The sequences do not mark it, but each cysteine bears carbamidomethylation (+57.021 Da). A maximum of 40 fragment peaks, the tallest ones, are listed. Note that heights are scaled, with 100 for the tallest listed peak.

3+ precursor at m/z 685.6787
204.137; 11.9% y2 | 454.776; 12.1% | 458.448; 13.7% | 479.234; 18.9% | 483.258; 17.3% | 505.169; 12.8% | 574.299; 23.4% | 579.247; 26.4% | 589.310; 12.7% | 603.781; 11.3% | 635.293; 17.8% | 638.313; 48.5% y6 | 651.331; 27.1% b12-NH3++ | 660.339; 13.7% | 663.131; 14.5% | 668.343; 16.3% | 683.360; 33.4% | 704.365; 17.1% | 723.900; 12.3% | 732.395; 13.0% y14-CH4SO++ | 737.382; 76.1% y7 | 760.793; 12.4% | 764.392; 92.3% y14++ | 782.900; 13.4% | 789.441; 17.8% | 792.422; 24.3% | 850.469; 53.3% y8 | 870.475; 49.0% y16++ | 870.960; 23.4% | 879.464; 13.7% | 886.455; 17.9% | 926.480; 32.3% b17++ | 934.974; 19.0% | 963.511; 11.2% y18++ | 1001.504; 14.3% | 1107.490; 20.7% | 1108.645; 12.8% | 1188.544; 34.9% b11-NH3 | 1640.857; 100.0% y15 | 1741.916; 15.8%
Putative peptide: EGEVIYRSN(+0.98)GVLVSM(+15.99)VTGK
Conf.: medium

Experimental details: Proteolytic enzyme: trypsin. MS instrument: timsTOF Pro.